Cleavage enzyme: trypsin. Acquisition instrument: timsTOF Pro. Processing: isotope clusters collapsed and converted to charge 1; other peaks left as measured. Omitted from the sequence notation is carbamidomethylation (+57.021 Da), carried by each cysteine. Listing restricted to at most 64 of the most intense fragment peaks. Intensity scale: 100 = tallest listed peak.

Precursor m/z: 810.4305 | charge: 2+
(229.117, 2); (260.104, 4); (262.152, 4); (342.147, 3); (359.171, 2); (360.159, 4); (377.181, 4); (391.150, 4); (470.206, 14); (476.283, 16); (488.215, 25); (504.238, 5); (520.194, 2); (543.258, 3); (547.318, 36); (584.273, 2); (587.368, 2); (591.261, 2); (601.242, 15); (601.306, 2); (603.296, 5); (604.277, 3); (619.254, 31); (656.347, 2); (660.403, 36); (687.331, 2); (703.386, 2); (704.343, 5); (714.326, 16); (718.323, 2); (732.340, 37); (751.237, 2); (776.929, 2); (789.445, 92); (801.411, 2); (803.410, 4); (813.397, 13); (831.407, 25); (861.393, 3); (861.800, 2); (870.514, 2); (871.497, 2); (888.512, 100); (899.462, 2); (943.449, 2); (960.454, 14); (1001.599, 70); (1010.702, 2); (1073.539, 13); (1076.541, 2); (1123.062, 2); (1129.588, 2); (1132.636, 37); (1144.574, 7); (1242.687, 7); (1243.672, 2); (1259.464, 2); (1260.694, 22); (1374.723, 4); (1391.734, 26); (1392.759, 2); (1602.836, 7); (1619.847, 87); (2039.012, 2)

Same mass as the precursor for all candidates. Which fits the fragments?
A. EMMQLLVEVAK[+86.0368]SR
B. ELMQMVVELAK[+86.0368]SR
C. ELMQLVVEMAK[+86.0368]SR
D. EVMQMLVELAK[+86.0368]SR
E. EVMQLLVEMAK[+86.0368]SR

Candidate D: EVMQMLVELAK[+86.0368]SR. In terms of matched b and y ions, the counts are 6 for A, 11 for B, 5 for C, 19 for D and 12 for E.

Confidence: fairly confident
Identified fragments:
b2: 229.117
int. MQ: 260.104
y2: 262.152
b3-18: 342.147
int. VMQ: 359.171
b3: 360.159
b4-18: 470.206
y3: 476.283
b4: 488.215
y4: 547.318
a5: 591.261
b5-18: 601.242
b5: 619.254
y5: 660.403
a6: 704.343
b6-18: 714.326
b6: 732.340
y6: 789.445
precursor-18^2: 801.411
a7: 803.410
b7-18: 813.397
b7: 831.407
y7-17: 871.497
y7: 888.512
b8: 960.454
y8: 1001.599
b9: 1073.539
y9: 1132.636
b10: 1144.574
y10-18: 1242.687
y10-17: 1243.672
y10: 1260.694
y11-17: 1374.723
y11: 1391.734
precursor: 1619.847